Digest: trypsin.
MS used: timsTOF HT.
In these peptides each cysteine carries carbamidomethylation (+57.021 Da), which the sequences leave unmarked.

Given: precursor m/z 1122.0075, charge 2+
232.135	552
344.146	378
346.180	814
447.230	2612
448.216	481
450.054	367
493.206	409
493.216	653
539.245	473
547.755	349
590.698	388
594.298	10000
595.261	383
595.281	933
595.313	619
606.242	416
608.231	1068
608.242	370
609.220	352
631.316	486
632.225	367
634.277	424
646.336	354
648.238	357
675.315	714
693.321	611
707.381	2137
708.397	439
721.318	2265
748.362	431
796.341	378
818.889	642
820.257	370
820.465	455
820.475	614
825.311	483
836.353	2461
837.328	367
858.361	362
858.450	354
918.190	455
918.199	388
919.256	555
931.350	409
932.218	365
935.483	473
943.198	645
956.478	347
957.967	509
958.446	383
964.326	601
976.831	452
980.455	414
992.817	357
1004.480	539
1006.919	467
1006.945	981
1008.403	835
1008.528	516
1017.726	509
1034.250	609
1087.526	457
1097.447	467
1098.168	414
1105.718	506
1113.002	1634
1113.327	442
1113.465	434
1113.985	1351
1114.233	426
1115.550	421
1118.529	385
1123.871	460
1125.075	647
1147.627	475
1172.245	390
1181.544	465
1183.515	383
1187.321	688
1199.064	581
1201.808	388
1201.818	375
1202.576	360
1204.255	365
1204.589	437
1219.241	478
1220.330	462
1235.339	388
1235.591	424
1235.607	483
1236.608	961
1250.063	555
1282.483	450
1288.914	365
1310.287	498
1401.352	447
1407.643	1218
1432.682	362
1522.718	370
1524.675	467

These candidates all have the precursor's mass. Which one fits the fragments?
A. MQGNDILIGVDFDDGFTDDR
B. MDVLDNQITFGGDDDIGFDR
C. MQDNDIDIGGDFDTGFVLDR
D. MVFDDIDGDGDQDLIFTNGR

D.

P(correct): 99%
Interpreted peaks:
- 344.146: int DDI
- 346.180: y3
- 447.230: y4
- 493.216: b4
- 594.298: y5
- 608.242: b5
- 693.321: a6
- 707.381: y6
- 721.318: b6
- 820.465: y7
- 836.353: b7
- 935.483: y8
- 1006.945: y18^2
- 1008.403: b9
- 1113.002: precursor-H2O^2
- 1113.465: precursor-NH3^2
- 1235.607: y11
- 1407.643: y13